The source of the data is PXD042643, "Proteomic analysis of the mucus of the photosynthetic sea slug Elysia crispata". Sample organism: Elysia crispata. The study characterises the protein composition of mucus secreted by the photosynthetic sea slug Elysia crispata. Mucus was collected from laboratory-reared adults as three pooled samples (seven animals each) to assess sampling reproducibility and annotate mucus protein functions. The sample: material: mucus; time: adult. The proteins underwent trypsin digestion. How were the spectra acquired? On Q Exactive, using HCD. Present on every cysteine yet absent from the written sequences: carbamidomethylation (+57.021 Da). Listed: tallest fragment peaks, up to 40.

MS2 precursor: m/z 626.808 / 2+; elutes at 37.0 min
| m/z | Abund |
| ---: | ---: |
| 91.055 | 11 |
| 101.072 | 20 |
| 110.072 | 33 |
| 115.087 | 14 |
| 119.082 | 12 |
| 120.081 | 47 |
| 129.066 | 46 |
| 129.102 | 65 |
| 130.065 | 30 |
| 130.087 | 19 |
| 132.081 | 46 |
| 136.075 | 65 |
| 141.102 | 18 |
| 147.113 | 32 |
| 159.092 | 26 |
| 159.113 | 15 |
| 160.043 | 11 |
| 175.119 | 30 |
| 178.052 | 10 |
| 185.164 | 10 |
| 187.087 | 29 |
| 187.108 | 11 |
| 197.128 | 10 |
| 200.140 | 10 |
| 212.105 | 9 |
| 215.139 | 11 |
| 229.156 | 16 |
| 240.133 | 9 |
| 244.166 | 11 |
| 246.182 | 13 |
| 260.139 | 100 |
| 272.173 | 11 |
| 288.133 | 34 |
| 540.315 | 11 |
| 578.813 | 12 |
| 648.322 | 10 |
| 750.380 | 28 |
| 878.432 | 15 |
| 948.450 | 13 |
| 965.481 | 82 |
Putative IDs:
  TWSQSNNFLR [probable]
Formula: C55H81N17O17
Calculated monoisotopic mass: 1251.5996 Da
Explained intensity: 39%
Backbone bonds with an ion: 4 of 9
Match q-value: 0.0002
Neutral mass: 1251.601 Da
Stretches of unproven order: T1-W2, S5-L9
Peaks accounted for: 260.139 a(2), 965.481 y(8), 120.081 immonium F, 288.133 b(2), 175.119 y(1), 750.380 y(6), 159.092 immonium W, 101.072 immonium Q, 878.432 y(7), 948.450 y(8)-NH3